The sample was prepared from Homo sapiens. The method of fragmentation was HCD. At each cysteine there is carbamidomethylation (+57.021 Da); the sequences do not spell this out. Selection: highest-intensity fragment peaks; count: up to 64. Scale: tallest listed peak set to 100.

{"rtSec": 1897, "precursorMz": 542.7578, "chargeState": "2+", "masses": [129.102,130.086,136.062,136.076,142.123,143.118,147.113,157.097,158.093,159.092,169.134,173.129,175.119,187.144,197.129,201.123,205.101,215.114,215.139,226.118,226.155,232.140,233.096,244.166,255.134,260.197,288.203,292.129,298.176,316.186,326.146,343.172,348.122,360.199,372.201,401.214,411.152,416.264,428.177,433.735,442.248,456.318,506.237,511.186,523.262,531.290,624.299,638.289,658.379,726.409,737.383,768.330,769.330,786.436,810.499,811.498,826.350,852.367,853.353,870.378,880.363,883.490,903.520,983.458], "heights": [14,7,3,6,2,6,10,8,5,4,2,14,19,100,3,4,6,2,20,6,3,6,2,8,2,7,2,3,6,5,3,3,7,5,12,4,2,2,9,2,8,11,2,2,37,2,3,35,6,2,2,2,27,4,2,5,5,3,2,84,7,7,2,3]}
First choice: TLTMDYQGR
Posterior probability: 0.99
Modified residues: none; Molecular formula: C45H73N13O16S; Calculated mass: 1083.5019 Da; Precursor mass error: -0.8 ppm; Intensity explained: 66%; Cleavages seen: 8 of 8; Order not fixed by the main ion series: none
Identified fragments: {"136.076": "imm(Y)", "158.093": "y1-NH3", "175.119": "y1", "187.144": "a2", "197.129": "b2-H2O", "205.101": "internal TM-CO", "215.114": "y2-NH3", "215.139": "b2", "232.140": "y2", "233.096": "internal TM", "292.129": "internal YQ", "298.176": "b3-H2O", "316.186": "b3", "343.172": "y3-NH3", "348.122": "internal TMD", "360.199": "y3", "506.237": "y4-NH3", "511.186": "internal TMDY", "523.262": "y4", "638.289": "y5", "769.330": "y6", "852.367": "y7-H2O", "853.353": "y7-NH3", "870.378": "y7", "983.458": "y8"}